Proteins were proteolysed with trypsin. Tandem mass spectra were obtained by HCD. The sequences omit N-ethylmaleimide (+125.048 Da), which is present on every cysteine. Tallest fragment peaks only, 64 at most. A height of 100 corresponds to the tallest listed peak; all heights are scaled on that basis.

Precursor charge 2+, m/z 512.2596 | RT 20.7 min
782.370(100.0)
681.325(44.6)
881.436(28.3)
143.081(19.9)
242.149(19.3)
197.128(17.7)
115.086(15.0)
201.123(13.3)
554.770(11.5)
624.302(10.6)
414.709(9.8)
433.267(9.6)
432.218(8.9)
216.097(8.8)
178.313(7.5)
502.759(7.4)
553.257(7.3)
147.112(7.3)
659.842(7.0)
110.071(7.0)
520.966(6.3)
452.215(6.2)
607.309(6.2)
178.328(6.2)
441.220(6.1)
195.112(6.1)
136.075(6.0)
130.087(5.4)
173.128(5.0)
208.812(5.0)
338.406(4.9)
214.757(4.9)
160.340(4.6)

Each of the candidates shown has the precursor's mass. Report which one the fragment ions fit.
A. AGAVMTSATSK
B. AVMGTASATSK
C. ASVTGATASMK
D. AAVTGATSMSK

AAVTGATSMSK (D).

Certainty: 0.99
Peak annotations:
m/z 147.11: y_1
m/z 452.22: y_4
m/z 553.26: y_5
m/z 624.30: y_6
m/z 681.33: y_7
m/z 782.37: y_8
m/z 881.44: y_9
m/z 441.22: y_9++
m/z 143.08: b_2
m/z 242.15: b_3
m/z 130.09: y_1-NH3
m/z 432.22: y_9-H2O++
m/z 115.09: a_2
m/z 173.13: int(VT-CO)
m/z 201.12: int(VT)